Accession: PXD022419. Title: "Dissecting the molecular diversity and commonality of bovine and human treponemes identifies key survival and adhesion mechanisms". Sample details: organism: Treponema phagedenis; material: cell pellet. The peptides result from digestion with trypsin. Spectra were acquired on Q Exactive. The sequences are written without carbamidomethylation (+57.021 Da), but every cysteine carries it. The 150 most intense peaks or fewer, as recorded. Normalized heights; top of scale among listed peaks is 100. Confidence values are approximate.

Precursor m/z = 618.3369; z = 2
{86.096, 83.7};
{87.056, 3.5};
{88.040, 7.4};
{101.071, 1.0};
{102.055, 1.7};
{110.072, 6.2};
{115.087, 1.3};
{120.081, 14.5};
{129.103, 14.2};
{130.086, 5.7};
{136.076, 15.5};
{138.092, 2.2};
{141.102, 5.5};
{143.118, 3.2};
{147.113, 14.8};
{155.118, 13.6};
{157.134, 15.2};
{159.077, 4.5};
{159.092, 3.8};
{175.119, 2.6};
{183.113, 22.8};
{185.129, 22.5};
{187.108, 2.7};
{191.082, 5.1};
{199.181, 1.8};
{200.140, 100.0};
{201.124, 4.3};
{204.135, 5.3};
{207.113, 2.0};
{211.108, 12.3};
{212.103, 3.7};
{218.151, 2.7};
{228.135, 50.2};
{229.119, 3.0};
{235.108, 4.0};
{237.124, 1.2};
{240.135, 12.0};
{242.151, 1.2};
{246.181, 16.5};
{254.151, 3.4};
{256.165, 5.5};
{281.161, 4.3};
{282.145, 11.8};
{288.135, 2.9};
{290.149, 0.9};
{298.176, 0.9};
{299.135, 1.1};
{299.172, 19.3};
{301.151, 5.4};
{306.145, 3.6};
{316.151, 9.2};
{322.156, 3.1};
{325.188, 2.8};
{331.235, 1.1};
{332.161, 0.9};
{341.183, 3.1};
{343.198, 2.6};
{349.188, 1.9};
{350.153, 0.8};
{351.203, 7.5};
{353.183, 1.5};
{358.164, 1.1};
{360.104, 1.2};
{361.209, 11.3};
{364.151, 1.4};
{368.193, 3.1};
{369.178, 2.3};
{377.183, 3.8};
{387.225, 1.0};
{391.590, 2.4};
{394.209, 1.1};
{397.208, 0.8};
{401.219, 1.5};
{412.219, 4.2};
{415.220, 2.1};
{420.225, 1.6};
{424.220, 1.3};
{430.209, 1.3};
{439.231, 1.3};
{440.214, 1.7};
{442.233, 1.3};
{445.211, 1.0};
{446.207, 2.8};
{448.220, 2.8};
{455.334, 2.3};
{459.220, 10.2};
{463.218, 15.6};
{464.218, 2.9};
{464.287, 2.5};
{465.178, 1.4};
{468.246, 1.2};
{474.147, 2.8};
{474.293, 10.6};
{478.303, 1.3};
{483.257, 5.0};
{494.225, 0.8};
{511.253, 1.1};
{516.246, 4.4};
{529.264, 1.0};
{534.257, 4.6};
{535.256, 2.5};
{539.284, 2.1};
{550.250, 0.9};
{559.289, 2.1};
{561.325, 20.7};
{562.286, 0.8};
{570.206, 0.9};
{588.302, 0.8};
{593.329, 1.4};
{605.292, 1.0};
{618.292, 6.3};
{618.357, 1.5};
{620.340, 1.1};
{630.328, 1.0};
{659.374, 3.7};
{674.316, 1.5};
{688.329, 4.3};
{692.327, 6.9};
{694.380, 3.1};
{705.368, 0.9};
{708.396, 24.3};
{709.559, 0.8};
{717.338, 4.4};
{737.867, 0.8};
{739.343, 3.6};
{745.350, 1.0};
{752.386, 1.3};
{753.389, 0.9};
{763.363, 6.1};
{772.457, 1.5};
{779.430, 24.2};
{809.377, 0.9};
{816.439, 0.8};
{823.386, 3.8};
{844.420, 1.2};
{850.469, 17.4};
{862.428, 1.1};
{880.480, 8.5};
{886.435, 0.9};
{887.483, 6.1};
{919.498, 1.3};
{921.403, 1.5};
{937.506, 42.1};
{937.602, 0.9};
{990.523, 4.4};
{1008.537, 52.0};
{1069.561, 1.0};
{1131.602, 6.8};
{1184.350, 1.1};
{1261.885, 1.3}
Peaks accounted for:
| m/z | ion |
|---|---|
| 147.113 | y1 |
| 246.181 | y2 |
| 361.209 | y3 |
| 474.293 | y4 |
| 561.325 | y5 |
| 708.396 | y6 |
| 779.430 | y7 |
| 850.469 | y8 |
| 937.506 | y9 |
| 1008.537 | y10 |
| 228.135 | b2 |
| 299.172 | b3 |
| 129.103 | y1-H2O |
| 130.086 | y1-NH3 |
| 343.198 | y3-H2O |
| 919.498 | y9-H2O |
| 990.523 | y10-H2O |
| 211.108 | b2-NH3 |
| 281.161 | b3-H2O |
| 282.145 | b3-NH3 |
| 368.193 | b4-H2O |
| 369.178 | b4-NH3 |
| 439.231 | b5-H2O |
| 440.214 | b5-NH3 |
| 511.253 | b6-NH3 |
| 745.350 | b8-NH3 |
| 87.056 | a1 |
| 200.140 | a2 |
| 159.077 | AS internal |
| 183.113 | SL-H2O internal |
| 201.124 | SL internal |
| 207.113 | FS-CO internal |
| 229.119 | LD internal |
| 235.108 | FS internal |
| 288.135 | AFS-H2O internal |
| 290.149 | AAF internal |
| 301.151 | ASAA internal |
| 306.145 | AFS internal |
| 316.151 | SLD internal |
| 377.183 | SAAF internal |
| 415.220 | SLDV internal |
| 463.218 | FSLD internal |
| 86.096 | L/I immonium |
| 88.040 | D immonium |
| 120.081 | F immonium |
| 464.218 | FSLD internal iso1 |
Leading candidate: NLASAAFSLDVK
Confidence in the match: secure
Alternatives: none
Modifications: none
Elemental formula: C55H90N14O18
Mass error: +2.8 ppm
Cleavages seen: 10 of 11
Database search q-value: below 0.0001
Observed mass: 1234.659 Da
Stretches of unproven order: N1-L2
Probable second peptide in the scan: IAAVSVSEFIAK, 2+, precursor 617.86. Ions: b2 185.129, y2 218.151, b3 256.165, y3 331.235, y4 478.303, y6 694.380, y8 880.480